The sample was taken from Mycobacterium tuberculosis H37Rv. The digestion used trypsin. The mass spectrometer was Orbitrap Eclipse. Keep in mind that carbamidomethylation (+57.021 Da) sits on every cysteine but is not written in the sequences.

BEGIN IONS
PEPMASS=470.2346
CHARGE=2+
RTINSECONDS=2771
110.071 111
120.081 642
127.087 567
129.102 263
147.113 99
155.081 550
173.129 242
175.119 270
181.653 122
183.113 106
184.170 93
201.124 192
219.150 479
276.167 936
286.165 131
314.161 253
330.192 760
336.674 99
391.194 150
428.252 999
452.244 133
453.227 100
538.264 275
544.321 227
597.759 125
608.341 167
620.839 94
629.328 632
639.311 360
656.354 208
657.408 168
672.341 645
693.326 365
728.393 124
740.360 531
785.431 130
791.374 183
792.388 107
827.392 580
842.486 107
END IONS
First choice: FVEEM[+15.9949]IR 0.99
Mods: oxidation on M5 | Precursor error: +1.6 ppm | Intensity explained: 21% | Cleavages seen: 3 of 6
Assigned peaks: 175.119 y1, 693.326 y5, 792.388 y6, 629.328 y5-CH4SO, 728.393 y6-CH4SO, 219.150 a2, 120.081 imm(F)
Probable second peptide in the scan: LSTTFDTR, charge 2, m/z 470.74; its peaks: 201.124 b2, 276.167 y2, 391.194 y3, 538.264 y4, 639.311 y5, 740.360 y6, 827.392 y7